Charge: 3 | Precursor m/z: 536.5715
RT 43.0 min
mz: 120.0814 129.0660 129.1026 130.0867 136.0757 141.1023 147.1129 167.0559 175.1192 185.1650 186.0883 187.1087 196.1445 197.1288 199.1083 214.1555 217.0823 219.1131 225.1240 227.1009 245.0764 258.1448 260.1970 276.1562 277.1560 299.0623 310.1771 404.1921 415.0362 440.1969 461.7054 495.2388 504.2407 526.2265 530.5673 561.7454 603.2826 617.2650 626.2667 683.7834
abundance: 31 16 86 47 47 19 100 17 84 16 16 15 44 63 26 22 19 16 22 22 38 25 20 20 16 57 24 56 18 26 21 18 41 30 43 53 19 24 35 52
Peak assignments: {"175.1192": "y1", "404.1921": "y6(2+)", "461.7054": "y7(2+)", "526.2265": "y8(2+)", "561.7454": "y9(2+)", "626.2667": "y10(2+)", "683.7834": "y11(2+)", "617.2650": "y10-H2O(2+)", "225.1240": "b2-NH3", "214.1555": "a2", "530.5673": "prec-H2O(3+)"}
Interpretation: QLDEAEDEMSRER
How sure: confident
Other contenders: -
Modified residues: none | Theoretical neutral mass: 1606.6893 Da | Error: +2.1 ppm | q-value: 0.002 | Organism: Caenorhabditis elegans

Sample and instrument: The study's record names Caenorhabditis elegans and Homo sapiens. The digesting enzyme was trypsin. Fragmentation was carried out by HCD, with Q Exactive HF as the instrument.